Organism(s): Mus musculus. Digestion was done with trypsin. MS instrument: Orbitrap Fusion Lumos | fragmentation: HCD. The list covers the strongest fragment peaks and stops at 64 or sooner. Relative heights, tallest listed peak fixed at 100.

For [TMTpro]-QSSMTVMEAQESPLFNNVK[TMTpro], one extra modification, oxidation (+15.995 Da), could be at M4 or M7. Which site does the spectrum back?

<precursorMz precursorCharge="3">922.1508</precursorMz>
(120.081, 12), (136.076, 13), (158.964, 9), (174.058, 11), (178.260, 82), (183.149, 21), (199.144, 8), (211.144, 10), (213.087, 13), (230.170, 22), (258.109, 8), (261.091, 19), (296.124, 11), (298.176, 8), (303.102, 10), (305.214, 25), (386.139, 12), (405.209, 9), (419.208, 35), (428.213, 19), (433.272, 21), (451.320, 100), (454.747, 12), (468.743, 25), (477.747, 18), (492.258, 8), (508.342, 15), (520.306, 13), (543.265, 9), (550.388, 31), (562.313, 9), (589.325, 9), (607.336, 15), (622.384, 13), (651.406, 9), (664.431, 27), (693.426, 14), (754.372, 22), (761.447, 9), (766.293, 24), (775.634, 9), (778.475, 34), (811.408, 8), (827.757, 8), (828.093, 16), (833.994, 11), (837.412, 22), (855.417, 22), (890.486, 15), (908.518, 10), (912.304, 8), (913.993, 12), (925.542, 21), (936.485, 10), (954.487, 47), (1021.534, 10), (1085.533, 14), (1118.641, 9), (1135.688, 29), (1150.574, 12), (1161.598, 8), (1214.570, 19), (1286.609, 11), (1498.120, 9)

Checked against b4 at 754.372 and b5 at 855.417: M4 fits, no fit for M7. The location is M4: [TMTpro]-QSSM[Oxidation]TVMEAQESPLFNNVK[TMTpro].

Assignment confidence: 0.90
Fragment annotation: 451.320 y1 | 550.388 y2 | 664.431 y3 | 778.475 y4 | 925.542 y5 | 1135.688 y7 | 433.272 b1 | 520.306 b2 | 607.336 b3 | 754.372 b4 | 855.417 b5 | 954.487 b6 | 1085.533 b7 | 1214.570 b8 | 761.447 y4-NH3 | 908.518 y5-NH3 | 1118.641 y7-NH3 | 589.325 b3-H2O | 837.412 b5-H2O | 890.486 b6-CH4SO | 936.485 b6-H2O | 1021.534 b7-CH4SO | 1150.574 b8-CH4SO | 183.149 internal PL-CO | 211.144 internal PL | 258.109 internal QE | 261.091 internal ME | 298.176 internal SPL | 120.081 immonium F | 305.214 cleaved tag